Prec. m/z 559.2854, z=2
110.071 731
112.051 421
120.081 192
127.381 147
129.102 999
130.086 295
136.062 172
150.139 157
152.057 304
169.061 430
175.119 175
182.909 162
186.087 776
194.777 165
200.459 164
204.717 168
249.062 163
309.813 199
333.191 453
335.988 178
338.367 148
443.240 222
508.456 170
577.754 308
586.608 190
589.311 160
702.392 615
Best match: ANTELQQWK (99%)
Modifications: none
Formula: C49H76N14O16
Explained intensity: 48%
Bonds covered: 4 of 8
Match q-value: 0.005
Neutral mass: 1116.556 Da
Order not fixed by the main ion series: A1-N2, T3-E4, W8-K9
Fragment ions:
ion	m/z
y(1)-H2O	129.102
y(1)-NH3	130.086
b(2)-NH3	169.061
b(2)	186.087
y(2)	333.191
y(3)-H2O	443.240
y(4)	589.311
y(5)	702.392

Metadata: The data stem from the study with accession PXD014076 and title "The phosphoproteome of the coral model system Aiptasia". Sample: Exaiptasia diaphana. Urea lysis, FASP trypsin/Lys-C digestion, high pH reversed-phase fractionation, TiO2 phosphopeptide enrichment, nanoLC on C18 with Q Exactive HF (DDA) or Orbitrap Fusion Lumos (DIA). For digestion, trypsin was used. Charge deconvolution was applied to those fragments whose charge was readable.